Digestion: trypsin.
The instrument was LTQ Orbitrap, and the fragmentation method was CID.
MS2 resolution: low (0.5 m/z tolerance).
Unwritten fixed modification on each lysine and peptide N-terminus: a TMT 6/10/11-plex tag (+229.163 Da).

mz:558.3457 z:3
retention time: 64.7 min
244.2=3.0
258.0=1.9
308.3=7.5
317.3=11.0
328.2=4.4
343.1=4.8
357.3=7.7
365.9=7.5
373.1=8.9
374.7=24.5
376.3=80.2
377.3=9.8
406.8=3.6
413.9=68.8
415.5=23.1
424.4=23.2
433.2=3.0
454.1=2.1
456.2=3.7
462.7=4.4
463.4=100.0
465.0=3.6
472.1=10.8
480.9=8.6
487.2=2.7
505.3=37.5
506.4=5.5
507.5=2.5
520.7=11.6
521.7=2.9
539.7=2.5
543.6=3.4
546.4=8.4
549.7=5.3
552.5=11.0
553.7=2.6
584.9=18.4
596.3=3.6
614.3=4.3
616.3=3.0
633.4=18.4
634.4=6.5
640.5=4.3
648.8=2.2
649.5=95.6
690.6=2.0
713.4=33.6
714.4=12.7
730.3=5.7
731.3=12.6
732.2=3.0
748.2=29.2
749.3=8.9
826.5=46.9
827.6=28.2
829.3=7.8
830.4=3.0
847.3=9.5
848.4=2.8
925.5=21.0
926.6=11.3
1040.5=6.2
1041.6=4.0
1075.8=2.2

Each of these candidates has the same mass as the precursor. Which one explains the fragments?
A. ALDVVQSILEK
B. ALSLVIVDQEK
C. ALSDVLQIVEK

B, ALSLVIVDQEK.

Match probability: 0.99
Fragment assignments: {"463.4": "b7++", "649.5": "b10++", "376.3": "y1", "413.9": "b6++", "826.5": "b6", "505.3": "y2", "713.4": "b5", "748.2": "y4", "827.6": "b6 M+1", "374.7": "y4++", "424.4": "y5++", "925.5": "b7", "584.9": "b9++", "633.4": "y3", "714.4": "b5 M+1", "731.3": "y4-NH3", "520.7": "b8++", "926.6": "b7 M+1", "552.5": "precursor-H2O+++", "317.3": "y3++", "377.3": "y1 M+1", "847.3": "y5", "749.3": "y4 M+1", "480.9": "y6++", "357.3": "b5++", "634.4": "y3 M+1", "1040.5": "b8", "730.3": "y4-H2O", "506.4": "y2 M+1", "614.3": "b4", "596.3": "b4-H2O", "616.3": "y3-NH3", "732.2": "y4-NH3 M+1", "848.4": "y5 M+1", "487.2": "y2-H2O"}